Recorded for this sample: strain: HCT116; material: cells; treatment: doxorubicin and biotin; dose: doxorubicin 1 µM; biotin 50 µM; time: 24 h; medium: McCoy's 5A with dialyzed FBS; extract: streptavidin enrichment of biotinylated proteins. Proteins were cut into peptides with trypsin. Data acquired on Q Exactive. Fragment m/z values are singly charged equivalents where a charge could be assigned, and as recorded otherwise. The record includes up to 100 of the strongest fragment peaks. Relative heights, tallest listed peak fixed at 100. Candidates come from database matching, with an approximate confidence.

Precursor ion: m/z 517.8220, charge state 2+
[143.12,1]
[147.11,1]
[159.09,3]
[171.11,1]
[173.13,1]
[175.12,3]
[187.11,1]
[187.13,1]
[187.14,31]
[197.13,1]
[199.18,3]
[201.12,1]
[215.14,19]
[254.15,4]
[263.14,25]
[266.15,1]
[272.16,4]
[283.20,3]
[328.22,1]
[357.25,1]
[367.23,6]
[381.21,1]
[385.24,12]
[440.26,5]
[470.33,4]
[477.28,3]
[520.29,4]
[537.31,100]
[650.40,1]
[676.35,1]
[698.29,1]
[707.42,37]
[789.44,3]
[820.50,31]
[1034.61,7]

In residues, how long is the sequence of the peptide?
Number of residues: 10.

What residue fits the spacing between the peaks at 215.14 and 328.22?
A gap of 113.08 fits leucine or isoleucine (L/I), residue mass 113.08.

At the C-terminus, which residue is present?
Residue: arginine (R).

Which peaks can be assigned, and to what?
y_1 +R (175.12), y_4 +PAP (440.26), y_5 +P (537.31), y_6 +I (650.40), y_7 +G (707.42), y_8 +I (820.50), b_2 +TL (215.14), b_3 +I (328.22), b_4 +G (385.24), y_5-17 (520.29), b_2-18 (197.13), b_4-18 (367.23), a_2 (187.14), a_4 (357.25), IG-28 internal (143.12), IG internal (171.11), PPA internal (266.15)

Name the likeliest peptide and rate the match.
TLIGIPPAPR (confidence 0.99)

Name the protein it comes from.
Stress-70 protein, mitochondrial (HSPA9, P38646), residues 504 to 513.

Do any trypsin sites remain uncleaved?
No.

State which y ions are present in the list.
y1, y4, y5, y6, y7 and y8.